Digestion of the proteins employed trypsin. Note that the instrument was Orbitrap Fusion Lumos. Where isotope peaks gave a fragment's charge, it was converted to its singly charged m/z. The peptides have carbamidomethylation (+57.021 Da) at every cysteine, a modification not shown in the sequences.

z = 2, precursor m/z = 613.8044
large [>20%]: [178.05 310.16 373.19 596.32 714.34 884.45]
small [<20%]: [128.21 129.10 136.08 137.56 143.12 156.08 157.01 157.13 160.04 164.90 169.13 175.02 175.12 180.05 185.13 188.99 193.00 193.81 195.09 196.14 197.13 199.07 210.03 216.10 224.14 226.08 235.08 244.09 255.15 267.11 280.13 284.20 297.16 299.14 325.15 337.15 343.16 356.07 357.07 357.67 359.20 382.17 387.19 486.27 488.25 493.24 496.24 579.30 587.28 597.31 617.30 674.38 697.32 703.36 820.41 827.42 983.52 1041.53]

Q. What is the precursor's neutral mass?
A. 1225.594 Da, found by subtracting 1.00728 from the m/z and multiplying the difference by 2.

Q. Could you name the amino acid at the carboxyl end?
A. Arginine, written R.

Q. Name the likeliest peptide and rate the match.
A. ENVGLPEESPR
ID confidence: 99%

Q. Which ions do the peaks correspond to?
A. {"175.12": "y(1)", "216.10": "a(2)", "226.08": "b(2)-H2O", "244.09": "b(2)", "255.15": "y(2)-NH3", "325.15": "b(3)-H2O", "343.16": "b(3)", "357.67": "y(6) 2+", "359.20": "y(3)", "382.17": "b(4)-H2O", "488.25": "y(4)", "496.24": "b(5)-NH3", "714.34": "y(6)", "827.42": "y(7)", "884.45": "y(8)", "983.52": "y(9)"}

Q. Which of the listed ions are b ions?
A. b2 and b3.